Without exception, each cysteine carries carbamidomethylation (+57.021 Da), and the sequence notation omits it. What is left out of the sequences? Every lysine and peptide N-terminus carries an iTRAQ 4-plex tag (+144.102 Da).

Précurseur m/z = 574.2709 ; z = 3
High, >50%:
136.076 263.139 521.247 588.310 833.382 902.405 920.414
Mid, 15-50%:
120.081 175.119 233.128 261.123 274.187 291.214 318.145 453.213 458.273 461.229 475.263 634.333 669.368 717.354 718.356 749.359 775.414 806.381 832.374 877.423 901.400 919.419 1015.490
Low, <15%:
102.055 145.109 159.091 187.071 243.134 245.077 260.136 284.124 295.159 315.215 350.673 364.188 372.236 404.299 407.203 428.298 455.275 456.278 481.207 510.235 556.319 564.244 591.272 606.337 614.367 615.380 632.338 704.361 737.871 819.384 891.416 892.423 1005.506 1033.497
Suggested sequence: DFNLDGAPYGYTPF
Confidence in the match: near certain
Elemental formula: C79[13C]3H109N16[15N]O24 | Precursor error: +0.4 ppm | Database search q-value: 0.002 | Protein: UDP-glucose:glycoprotein glucosyltransferase 1 (Uggt1, Q6P5E4) | Residues: 1372-1385 | Precursor neutral mass: 1719.791 Da | Peptide ends: one end was not made by the enzyme
Identified fragments: 263.139 y2, 364.188 y3, 260.136 b1, 407.203 b2, 521.247 b3, 634.333 b4, 749.359 b5, 806.381 b6, 877.423 b7, 606.337 a4, 318.145 internal PYG, 481.207 internal PYGY, 120.081 imm(F), 136.076 imm(Y), 145.109 whole tag

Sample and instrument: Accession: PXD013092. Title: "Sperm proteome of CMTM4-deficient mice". Taxon: Mus musculus. Experimental condition: material: sperm; itraq mix: Cmtm4 knockout and wild type. The protease here was trypsin. Instrument = Q Exactive.